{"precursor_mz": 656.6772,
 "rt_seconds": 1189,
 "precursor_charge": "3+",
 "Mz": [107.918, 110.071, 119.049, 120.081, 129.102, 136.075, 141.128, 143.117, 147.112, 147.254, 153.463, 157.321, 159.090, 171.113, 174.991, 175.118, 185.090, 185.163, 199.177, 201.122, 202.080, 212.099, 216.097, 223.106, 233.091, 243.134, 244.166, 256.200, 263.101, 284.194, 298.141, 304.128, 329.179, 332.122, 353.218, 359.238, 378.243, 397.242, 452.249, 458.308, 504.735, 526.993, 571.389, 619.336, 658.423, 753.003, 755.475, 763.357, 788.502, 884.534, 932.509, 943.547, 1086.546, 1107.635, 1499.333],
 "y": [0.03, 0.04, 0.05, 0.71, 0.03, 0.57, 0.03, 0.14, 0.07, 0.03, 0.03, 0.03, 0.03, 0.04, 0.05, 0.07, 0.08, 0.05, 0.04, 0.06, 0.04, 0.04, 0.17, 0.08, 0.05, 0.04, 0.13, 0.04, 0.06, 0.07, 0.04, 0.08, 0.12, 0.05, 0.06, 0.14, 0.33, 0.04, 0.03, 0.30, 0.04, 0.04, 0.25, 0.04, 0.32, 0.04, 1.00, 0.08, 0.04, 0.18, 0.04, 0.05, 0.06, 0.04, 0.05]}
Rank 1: LGLDSNYFDSTPSIVIAR
Assignment confidence: fairly high
Close rivals: none
Elemental formula: C88H138N22O29; Calculated monoisotopic mass: 1967.0000 Da; Precursor mass error: +5.0 ppm; Explained intensity: 69%; Backbone bonds with an ion: 10 of 17; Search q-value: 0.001; From protein: Glutamate dehydrogenase 2 (glud2, Q54VI3); Species: Dictyostelium discoideum; Measured neutral mass: 1967.010 Da
Interpreted peaks:
mz,ion
120.08,F immonium
136.08,Y immonium
143.12,a2
171.11,b2
175.12,y1
185.09,PS internal
201.12,SI internal
202.08,SN internal
256.20,a3
263.10,FD internal
284.19,b3
359.24,y3
378.24,y7^2
397.24,PSIV internal
458.31,y4
571.39,y5
658.42,y6
755.48,y7
763.36,b7
943.55,y9

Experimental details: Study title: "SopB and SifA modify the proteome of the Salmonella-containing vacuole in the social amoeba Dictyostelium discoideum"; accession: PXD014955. Organisms in this study: Dictyostelium discoideum and Salmonella enterica subsp. enterica serovar Typhimurium str. 14028S. Digestion was done with trypsin. The instrument in this experiment was Q Exactive; ions were fragmented by HCD.